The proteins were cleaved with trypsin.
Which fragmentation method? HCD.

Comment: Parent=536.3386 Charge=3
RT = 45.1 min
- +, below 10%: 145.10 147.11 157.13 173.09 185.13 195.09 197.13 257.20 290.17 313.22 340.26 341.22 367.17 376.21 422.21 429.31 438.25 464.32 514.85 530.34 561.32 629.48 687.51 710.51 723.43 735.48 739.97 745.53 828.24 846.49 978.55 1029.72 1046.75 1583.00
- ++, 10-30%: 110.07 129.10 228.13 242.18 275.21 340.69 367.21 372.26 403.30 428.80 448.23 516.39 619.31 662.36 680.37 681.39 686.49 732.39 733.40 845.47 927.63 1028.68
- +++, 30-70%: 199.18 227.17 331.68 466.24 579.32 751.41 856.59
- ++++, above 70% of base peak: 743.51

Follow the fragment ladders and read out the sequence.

Precursor: m/z 536.3386; charge: 3+; neutral mass: 1605.994 Da.

y ladder from the C-terminus, baseline water + proton = 19.018:
y1 147.11: +128.09 = K
y2 275.21: +128.10 = K
y3 403.30: +128.09 = K
y4 516.39: +113.09 = L/I
y6 686.49: +170.10 = a gap (could be A + V, or G + L/I, in either order)
y7 743.51: +57.02 = G
y8 856.59: +113.08 = L/I
y9 927.63: +71.04 = A
y10 1028.68: +101.05 = T
How far from the last y ion to MH+? 578.32 = residues left unassigned

b ladder, read from the N-terminal end, beginning with a proton (1.007):
b2 195.09: +194.08 = a gap (could be G + H, in either order)
b4 367.17: +172.08 = a gap (could be A + T, in either order)
b5 466.24: +99.07 = V
b6 579.32: +113.08 = L/I
b7 680.37: +101.05 = T
b8 751.41: +71.04 = A

Together the steps give <gap 194.08><gap 172.08>VLTALG<gap 170.10>LKKK, with each open stretch written as its mass. I and L are not distinguished.

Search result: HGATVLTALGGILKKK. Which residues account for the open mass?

194.08 = HG (calculated 194.080)
172.08 = AT (calculated 172.085)
170.10 = GI (calculated 170.106)
The whole peptide comes to 1605.993 Da, against 1605.994 measured.

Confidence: very strong
Peak annotations:
ion	m/z
Imm-H	110.07
y1-H2O	129.10
int. AT-CO	145.10
y1	147.11
int. AL-CO	157.13
int. AT	173.09
int. AL	185.13
b2	195.09
int. IL-CO	199.18
int. IL	227.17
int. LGG	228.13
int. LK	242.18
y2-H2O	257.20
y2	275.21
b6 2+	290.17
b7-H2O 2+	331.68
b7 2+	340.69
int. LGGI	341.22
b4	367.17
b8-H2O 2+	367.21
y7 2+	372.26
b8 2+	376.21
y3	403.30
y8 2+	428.80
b5-H2O	448.23
y9 2+	464.32
b5	466.24
y10 2+	514.85
y4	516.39
p-H2O 3+	530.34
b6-H2O	561.32
b6	579.32
b7-H2O	662.36
b7	680.37
y6	686.49
b8-H2O	733.40
y15 2+	735.48
y7	743.51
b8	751.41
b9-H2O	846.49
y8	856.59
y9	927.63
y10	1028.68